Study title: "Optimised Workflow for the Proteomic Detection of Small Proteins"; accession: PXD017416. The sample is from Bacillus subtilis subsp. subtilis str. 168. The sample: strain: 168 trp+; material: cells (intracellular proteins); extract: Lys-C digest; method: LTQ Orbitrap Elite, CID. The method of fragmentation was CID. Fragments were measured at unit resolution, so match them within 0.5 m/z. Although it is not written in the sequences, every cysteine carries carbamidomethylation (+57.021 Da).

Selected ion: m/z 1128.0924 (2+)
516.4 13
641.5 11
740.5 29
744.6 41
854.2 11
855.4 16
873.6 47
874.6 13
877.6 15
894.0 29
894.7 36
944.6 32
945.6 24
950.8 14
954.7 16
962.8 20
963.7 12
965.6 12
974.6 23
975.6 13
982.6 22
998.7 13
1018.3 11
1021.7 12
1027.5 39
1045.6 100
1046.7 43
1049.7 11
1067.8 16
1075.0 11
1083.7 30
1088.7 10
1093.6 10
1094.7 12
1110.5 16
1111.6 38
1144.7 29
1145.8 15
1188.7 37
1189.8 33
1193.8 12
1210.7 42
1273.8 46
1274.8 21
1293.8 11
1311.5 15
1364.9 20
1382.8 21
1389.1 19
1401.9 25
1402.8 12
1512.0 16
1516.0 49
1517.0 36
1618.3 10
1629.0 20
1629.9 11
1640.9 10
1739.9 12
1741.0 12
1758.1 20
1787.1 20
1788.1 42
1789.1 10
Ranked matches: {"VDLVAELNQEVTAEEVNAALK": "99%"}
Formula: C97H163N25O36 | Theoretical neutral mass: 2254.1693 Da | Share of listed intensity explained: 58% | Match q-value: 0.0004 | Protein's organism: Bacillus subtilis | Peptide ends: one end was not made by the enzyme | Residues the ladder does not order: V1-E6, N17-K21
Fragment assignments:
1045.6 y10
1516.0 y14
873.6 y8
1273.8 y12
1046.7 y10 13C
1210.7 b11
744.6 y7
1111.6 b10
1517.0 y14 13C
944.6 y9
740.5 b7
1144.7 y11
1401.9 y13
945.6 y9 13C
982.6 b9
1274.8 y12 13C
1382.8 b13
1364.9 b13-H2O
1629.0 y15
954.7 a9
1145.8 y11 13C
874.6 y8 13C
516.4 y5
1402.8 y13 13C
1739.9 b16
1193.8 b11-NH3
965.6 b9-NH3
1094.7 b10-NH3
1629.9 y15 13C
1293.8 b12-H2O
1093.6 b10-H2O
1640.9 b15